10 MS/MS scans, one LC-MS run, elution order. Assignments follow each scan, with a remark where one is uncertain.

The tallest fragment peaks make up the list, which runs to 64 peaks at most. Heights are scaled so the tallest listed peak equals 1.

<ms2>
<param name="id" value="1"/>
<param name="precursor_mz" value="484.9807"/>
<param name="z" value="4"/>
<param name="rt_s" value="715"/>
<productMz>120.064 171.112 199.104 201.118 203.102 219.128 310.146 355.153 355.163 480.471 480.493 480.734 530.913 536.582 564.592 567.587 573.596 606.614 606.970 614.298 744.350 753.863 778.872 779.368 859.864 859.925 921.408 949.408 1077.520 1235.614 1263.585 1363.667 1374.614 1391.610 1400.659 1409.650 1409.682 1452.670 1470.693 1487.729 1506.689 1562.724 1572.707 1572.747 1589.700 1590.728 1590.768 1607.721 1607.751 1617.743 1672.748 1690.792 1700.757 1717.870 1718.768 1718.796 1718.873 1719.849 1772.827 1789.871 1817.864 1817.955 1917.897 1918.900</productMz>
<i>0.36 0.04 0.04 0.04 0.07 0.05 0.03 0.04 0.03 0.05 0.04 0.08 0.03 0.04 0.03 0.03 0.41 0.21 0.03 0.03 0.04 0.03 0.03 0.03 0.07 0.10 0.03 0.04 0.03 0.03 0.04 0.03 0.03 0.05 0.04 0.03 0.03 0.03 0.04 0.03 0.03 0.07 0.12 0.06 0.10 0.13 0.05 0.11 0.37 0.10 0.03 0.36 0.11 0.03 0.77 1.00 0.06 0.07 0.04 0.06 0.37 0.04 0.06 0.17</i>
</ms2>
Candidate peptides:
#1 TPEQWKSHRSYSCQVT [0.90]
Formula: C83H125N25O27S | Monoisotopic mass: 1935.8897 Da | Backbone bonds with an ion: 6 of 15 | Order not fixed by the main ion series: T1-P2, E3-Y11
Labelled peaks: y1+ (120.064) | y2+ (219.128) | b2+ (199.104) | b11+ (1400.659) | b12+ (1487.729) | b12++ (744.350) | b13+ (1590.728) | b13+++ (530.913) | b14+ (1718.768) | b14++ (859.864) | b14+++ (573.596) | b15+ (1817.864) | b15+++ (606.614) | y2-H2O+ (201.118) | b3-H2O+ (310.146) | b12-NH3+ (1470.693) | b13-H2O+ (1572.707) | b14-H2O+ (1700.757) | a2+ (171.112) | a13+ (1562.724) | precursor-H2O++++ (480.471) | precursor-NH3++++ (480.734) | int(PEQ) (355.163)

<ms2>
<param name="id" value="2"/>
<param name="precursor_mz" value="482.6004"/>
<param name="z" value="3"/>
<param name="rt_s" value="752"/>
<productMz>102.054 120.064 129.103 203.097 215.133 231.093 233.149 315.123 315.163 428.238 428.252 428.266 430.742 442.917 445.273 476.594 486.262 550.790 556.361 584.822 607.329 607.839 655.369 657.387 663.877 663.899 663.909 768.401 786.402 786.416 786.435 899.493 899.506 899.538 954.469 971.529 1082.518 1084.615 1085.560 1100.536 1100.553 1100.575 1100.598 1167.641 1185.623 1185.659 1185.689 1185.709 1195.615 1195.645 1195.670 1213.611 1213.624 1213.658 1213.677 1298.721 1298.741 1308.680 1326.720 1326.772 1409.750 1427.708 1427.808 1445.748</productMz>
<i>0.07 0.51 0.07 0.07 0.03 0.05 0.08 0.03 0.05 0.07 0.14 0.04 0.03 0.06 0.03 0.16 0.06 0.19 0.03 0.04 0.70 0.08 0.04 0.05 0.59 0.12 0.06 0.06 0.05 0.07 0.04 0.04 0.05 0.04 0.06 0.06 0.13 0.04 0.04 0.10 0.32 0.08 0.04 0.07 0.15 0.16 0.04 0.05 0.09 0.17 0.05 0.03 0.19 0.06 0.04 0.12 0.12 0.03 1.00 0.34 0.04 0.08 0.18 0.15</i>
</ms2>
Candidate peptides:
#1 KGEIKTEGQELIT [0.99]
Formula: C62H108N16O23 | Monoisotopic mass: 1444.7773 Da | Backbone bonds with an ion: 9 of 12 | Protein: Interferon gamma receptor 1 (IFNGR1, P15260) | Organism: Homo sapiens | Order not fixed by the main ion series: K1-E3, G8-Q9
Labelled peaks: y1+ (120.064) | y2+ (233.149) | b3+ (315.163) | b4+ (428.252) | b5+ (556.361) | b6+ (657.387) | b7+ (786.435) | b9+ (971.529) | b9++ (486.262) | b10+ (1100.553) | b10++ (550.790) | b11+ (1213.658) | b11++ (607.329) | b12+ (1326.720) | b12++ (663.877) | y1-H2O+ (102.054) | y2-H2O+ (215.133) | b7-H2O+ (768.401) | b9-NH3+ (954.469) | b10-H2O+ (1082.518) | b11-H2O+ (1195.645) | b12-H2O+ (1308.680) | b12-NH3++ (655.369) | a11+ (1185.659) | a12+ (1298.741) | precursor-H2O+++ (476.594) | b11++ M+1 (607.839)

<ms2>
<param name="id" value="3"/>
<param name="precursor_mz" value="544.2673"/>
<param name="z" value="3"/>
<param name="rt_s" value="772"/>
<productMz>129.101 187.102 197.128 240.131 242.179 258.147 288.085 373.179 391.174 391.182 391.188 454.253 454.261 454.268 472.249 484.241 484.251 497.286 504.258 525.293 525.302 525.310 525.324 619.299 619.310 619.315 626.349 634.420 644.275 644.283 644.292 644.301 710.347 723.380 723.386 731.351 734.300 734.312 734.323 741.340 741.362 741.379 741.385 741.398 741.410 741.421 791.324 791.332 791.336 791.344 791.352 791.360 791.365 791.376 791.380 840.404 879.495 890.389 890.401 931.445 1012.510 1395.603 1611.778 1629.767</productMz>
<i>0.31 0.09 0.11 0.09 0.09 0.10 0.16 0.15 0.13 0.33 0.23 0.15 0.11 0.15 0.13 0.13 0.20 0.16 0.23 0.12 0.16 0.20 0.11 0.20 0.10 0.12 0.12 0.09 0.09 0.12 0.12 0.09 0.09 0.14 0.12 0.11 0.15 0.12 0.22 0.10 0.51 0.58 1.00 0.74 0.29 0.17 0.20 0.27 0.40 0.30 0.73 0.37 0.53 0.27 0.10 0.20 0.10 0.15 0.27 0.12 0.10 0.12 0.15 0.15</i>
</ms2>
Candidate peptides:
#1 KEPVATDVGDDLKDE [0.99]
Formula: C68H111N17O29 | Monoisotopic mass: 1629.7734 Da | Backbone bonds with an ion: 10 of 14 | Protein: Spermatogenesis-associated protein 2 (SPATA2, Q9UM82) | Organism: Homo sapiens | Order not fixed by the main ion series: K1-E2, P3-V4, K13-E15
Labelled peaks: y3+ (391.182) | y4+ (504.258) | y5+ (619.299) | y6+ (734.323) | y7+ (791.344) | y8+ (890.401) | b2+ (258.147) | b4+ (454.268) | b5+ (525.302) | b6+ (626.349) | b7+ (741.379) | b10+ (1012.510) | y3-H2O+ (373.179) | b2-H2O+ (240.131) | b7-H2O+ (723.380) | int(GDD) (288.085) | int(PVATD) (484.241)

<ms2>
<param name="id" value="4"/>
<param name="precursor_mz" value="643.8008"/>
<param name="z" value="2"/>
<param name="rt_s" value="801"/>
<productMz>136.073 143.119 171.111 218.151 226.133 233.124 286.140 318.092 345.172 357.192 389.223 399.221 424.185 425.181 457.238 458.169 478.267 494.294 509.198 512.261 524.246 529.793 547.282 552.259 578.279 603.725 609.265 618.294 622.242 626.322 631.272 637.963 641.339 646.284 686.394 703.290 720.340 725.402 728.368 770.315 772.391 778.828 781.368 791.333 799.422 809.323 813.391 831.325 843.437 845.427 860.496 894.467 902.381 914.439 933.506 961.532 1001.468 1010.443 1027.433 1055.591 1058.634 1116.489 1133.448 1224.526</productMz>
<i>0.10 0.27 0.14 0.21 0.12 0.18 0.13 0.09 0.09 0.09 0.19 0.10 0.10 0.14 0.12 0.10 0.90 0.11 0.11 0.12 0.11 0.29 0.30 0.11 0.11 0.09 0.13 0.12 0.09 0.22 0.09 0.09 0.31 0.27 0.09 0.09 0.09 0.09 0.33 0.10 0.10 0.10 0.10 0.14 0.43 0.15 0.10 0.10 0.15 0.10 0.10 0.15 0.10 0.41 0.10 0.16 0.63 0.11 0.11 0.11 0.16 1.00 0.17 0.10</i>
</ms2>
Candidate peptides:
#1 GIDSDASYPYKA [0.99]
Formula: C57H83N13O21 | Monoisotopic mass: 1285.5826 Da | Backbone bonds with an ion: 8 of 11 | Protein: Cathepsin S (CTSS, P25774) | Organism: Homo sapiens | Order not fixed by the main ion series: G1-I2, P9-Y10, K11-A12
Labelled peaks: y2+ (218.151) | y4+ (478.267) | y5+ (641.339) | y6+ (728.368) | y7+ (799.422) | y8+ (914.439) | y9+ (1001.468) | y10+ (1116.489) | b2+ (171.111) | b3+ (286.140) | b7+ (646.284) | b8+ (809.323) | y7-H2O+ (781.368) | b8-H2O+ (791.333) | a2+ (143.119) | int(DSD) (318.092) | int(PYK) (389.223) | int(YPY) (424.185) | Imm-Y (136.073)

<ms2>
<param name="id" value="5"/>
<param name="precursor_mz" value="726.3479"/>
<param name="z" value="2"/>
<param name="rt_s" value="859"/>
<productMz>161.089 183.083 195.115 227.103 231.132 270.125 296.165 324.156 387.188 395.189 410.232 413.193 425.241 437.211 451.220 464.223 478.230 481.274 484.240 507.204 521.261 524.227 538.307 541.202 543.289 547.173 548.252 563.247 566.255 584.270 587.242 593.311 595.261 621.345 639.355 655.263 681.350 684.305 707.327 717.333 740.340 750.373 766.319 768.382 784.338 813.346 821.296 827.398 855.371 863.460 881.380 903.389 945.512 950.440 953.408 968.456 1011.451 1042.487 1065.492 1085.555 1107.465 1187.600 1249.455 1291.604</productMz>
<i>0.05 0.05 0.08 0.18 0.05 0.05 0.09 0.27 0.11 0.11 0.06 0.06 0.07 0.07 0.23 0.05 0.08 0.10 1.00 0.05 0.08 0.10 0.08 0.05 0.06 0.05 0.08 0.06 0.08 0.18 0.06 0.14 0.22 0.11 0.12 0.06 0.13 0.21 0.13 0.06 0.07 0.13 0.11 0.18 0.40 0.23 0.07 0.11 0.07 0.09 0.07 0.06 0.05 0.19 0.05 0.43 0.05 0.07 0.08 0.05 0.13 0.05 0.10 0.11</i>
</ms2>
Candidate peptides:
#1 LAPQAGTEPCPPEAA [0.99]
Formula: C62H98N16O22S | Monoisotopic mass: 1450.6762 Da | Backbone bonds with an ion: 9 of 14 | Protein: Cation-independent mannose-6-phosphate receptor (IGF2R, P11717) | Organism: Homo sapiens | Order not fixed by the main ion series: L1-Q4, P12-E13
Labelled peaks: y2+ (161.089) | y4+ (387.188) | y5+ (484.240) | y6+ (587.242) | y7+ (684.305) | y8+ (813.346) | y11+ (1042.487) | b4+ (410.232) | b5+ (481.274) | b6+ (538.307) | b7+ (639.355) | b8+ (768.382) | b10+ (968.456) | b11+ (1065.492) | b13+ (1291.604) | y10-H2O+ (953.408) | b6-NH3+ (521.261) | b7-H2O+ (621.345) | b8-H2O+ (750.373) | b10-H2O+ (950.440) | precursor-H2O++ (717.333) | int(PP) (195.115) | int(EP) (227.103) | int(PPE) (324.156) | int(PPEA) (395.189) | int(PQAGTE) (584.270) | int(PCPPEA) (595.261)

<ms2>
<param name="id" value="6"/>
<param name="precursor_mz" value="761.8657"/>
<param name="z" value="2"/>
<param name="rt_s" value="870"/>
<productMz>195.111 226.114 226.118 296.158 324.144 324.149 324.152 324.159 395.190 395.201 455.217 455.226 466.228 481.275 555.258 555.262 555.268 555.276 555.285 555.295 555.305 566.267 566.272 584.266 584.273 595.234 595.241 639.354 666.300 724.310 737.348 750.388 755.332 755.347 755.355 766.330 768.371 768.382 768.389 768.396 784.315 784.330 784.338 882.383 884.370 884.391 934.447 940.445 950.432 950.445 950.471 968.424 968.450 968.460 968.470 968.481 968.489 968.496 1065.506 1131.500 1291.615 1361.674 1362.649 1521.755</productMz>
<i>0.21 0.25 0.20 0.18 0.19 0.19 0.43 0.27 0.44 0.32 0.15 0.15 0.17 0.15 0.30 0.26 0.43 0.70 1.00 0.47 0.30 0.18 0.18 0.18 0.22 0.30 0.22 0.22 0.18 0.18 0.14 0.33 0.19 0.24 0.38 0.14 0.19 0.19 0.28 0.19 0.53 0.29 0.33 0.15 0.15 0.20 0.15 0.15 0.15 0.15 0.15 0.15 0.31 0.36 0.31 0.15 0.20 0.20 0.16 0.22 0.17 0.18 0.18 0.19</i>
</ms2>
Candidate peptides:
#1 LAPQAGTEPCPPEAAA [0.90]
Formula: C65H103N17O23S | Monoisotopic mass: 1521.7133 Da | Backbone bonds with an ion: 7 of 15 | Protein: Cation-independent mannose-6-phosphate receptor (IGF2R, P11717) | Organism: Homo sapiens | Order not fixed by the main ion series: L1-A5, G6-T7, P9-C10, P12-E13
Labelled peaks: y6+ (555.276) | y8+ (755.332) | y9+ (884.391) | b5+ (481.275) | b7+ (639.354) | b8+ (768.389) | b10+ (968.450) | b11+ (1065.506) | b13+ (1291.615) | b14+ (1362.649) | y8-H2O+ (737.348) | b8-H2O+ (750.388) | b10-H2O+ (950.445) | a10+ (940.445)

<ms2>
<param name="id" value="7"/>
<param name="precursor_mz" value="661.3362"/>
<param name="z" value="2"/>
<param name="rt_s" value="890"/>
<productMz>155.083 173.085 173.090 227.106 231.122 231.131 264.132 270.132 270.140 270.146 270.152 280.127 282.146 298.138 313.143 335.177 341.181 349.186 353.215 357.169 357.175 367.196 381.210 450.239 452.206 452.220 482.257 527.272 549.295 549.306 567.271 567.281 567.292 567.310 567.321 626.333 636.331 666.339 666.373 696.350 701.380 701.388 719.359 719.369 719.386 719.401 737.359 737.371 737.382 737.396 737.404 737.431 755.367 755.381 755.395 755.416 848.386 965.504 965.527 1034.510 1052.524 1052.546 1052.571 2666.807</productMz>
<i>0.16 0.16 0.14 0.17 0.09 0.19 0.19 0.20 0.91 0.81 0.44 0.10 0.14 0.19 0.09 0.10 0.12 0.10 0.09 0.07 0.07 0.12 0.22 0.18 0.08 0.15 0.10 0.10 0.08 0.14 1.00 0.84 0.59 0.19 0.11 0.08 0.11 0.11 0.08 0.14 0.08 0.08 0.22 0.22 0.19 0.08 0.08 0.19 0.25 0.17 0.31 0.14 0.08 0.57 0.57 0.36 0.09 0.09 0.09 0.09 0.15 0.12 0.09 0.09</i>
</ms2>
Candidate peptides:
#1 TSPAPTTVPEAPGP [0.90]
Formula: C58H92N14O21 | Monoisotopic mass: 1320.6561 Da | Backbone bonds with an ion: 6 of 13 | Protein: Low-density lipoprotein receptor-related protein 10 (LRP10, Q7Z4F1) | Organism: Homo sapiens | Order not fixed by the main ion series: T1-A4, P5-T7, P9-E10, G13-P14
Labelled peaks: y2+ (173.090) | y3+ (270.146) | y4+ (341.181) | y6+ (567.281) | y7+ (666.339) | y10+ (965.504) | b4+ (357.175) | b8+ (755.395) | b11+ (1052.524) | y2-H2O+ (155.083) | y5-H2O+ (452.220) | b8-H2O+ (737.382) | b11-H2O+ (1034.510) | int(PEA-H2O) (280.127) | int(PEA) (298.138) | int(PAPT) (367.196) | int(PAPTTV) (567.310)

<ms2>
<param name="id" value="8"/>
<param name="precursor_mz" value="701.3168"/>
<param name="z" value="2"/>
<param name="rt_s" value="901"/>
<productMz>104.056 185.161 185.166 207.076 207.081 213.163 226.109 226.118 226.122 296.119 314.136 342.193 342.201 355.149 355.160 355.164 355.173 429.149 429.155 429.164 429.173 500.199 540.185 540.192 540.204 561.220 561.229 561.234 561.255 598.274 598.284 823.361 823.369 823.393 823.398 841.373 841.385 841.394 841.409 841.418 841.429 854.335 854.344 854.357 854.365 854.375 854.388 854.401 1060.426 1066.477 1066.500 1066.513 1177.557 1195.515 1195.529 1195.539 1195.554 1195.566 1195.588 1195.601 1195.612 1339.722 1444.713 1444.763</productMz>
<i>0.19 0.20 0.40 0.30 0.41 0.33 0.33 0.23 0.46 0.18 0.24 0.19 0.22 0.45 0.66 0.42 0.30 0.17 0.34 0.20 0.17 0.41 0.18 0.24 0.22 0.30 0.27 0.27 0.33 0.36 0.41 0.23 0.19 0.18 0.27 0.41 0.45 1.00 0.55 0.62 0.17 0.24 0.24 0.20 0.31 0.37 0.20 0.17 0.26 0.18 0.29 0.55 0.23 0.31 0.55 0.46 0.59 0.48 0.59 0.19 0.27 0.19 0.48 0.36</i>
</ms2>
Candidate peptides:
#1 VIEPDTDAPQEMG [0.90]
Formula: C58H92N14O24S | Monoisotopic mass: 1400.6130 Da | Backbone bonds with an ion: 5 of 12 | Order not fixed by the main ion series: V1-I2, P4-A8, P9-Q10, M12-G13
Labelled peaks: y2+ (207.081) | y5+ (561.234) | y10+ (1060.426) | b2+ (213.163) | b3+ (342.201) | b8+ (841.394) | b10+ (1066.500) | b11+ (1195.554) | b8-H2O+ (823.393) | b11-H2O+ (1177.557) | a2+ (185.166)

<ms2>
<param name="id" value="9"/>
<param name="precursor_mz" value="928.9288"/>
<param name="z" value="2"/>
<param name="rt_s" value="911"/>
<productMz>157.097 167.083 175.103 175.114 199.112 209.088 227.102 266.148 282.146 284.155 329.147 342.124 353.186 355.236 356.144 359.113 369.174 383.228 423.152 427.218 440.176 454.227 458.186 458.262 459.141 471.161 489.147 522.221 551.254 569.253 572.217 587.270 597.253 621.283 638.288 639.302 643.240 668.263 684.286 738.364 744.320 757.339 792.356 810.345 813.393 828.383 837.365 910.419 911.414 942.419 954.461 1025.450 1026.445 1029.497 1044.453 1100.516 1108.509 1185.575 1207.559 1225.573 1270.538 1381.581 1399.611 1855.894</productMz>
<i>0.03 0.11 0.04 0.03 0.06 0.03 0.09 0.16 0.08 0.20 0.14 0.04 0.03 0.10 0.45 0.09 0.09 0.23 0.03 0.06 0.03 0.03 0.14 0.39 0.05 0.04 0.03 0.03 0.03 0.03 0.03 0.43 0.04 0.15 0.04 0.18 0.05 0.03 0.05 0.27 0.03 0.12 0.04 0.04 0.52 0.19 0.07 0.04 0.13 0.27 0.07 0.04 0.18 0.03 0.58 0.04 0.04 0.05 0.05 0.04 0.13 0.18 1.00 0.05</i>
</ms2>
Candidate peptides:
#1 VNDEPTTATDPEEPSVVG [0.90]
Formula: C77H121N19O34 | Monoisotopic mass: 1855.8323 Da | Backbone bonds with an ion: 8 of 17 | Protein: NEDD4-like E3 ubiquitin-protein ligase WWP2 (WWP2, O00308) | Organism: Homo sapiens | Order not fixed by the main ion series: V1-D3, P5-T7, T9-D10, P11-E12, P14-V16, V17-G18
Labelled peaks: y2+ (175.103) | y5+ (458.262) | y8+ (813.393) | y10+ (1029.497) | y11+ (1100.516) | b3+ (329.147) | b4+ (458.186) | b7+ (757.339) | b8+ (828.383) | b10+ (1044.453) | b12+ (1270.538) | b13+ (1399.611) | y2-H2O+ (157.097) | y9-H2O+ (910.419) | b4-H2O+ (440.176) | b6-H2O+ (638.288) | b8-H2O+ (810.345) | b9-H2O+ (911.414) | b10-H2O+ (1026.445) | b13-H2O+ (1381.581) | int(PT) (199.112) | int(EP) (227.102) | int(PEE) (356.144) | int(PSVV) (383.228) | int(PTTATD) (587.270) | int(PEEPSV) (639.302)

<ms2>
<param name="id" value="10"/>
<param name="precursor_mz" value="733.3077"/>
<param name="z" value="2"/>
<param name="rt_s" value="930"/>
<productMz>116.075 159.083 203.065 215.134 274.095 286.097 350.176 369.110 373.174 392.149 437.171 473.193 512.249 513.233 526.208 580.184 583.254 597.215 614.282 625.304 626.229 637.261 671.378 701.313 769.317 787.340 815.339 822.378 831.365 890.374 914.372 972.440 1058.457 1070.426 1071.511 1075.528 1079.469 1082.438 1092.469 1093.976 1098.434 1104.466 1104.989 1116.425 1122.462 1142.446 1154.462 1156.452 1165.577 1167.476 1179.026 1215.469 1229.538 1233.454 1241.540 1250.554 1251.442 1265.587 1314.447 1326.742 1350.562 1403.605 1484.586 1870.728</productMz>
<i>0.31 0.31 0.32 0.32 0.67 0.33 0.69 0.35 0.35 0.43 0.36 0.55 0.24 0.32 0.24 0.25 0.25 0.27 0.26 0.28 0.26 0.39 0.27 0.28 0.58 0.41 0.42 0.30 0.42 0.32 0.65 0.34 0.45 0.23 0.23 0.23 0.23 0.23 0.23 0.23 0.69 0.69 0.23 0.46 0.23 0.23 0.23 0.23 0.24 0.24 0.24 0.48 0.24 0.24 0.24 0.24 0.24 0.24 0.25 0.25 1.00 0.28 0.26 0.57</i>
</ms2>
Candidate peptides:
#1 FSSDPESGEADEVP [0.80]
Labelled peaks: y1+ (116.075) | y2+ (215.134) | b4+ (437.171) | b11+ (1122.462) | b12+ (1251.442) | b13+ (1350.562) | y5-H2O+ (512.249) | y9-H2O+ (914.372) | b11-H2O+ (1104.466) | b12-H2O+ (1233.454)

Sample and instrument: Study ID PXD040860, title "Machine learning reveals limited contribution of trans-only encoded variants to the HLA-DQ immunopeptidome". The sample derives from Homo sapiens. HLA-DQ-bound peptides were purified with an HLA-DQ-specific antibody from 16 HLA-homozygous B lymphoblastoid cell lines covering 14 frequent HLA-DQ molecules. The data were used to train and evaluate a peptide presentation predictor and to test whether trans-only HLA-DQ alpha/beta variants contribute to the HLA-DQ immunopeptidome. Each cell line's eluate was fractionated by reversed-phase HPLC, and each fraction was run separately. Sample conditions: run type: fraction series; strain: IHW09093; material: HLA-homozygous B lymphoblastoid cells; medium: RPMI with 15% fetal bovine serum and sodium pyruvate; extract: HLA-DQ-bound peptides (SPVL3 antibody affinity eluate); fraction: RP-HPLC fraction 18. No protease digestion was performed before the peptides were measured. Acquisition was done on TripleTOF 5600.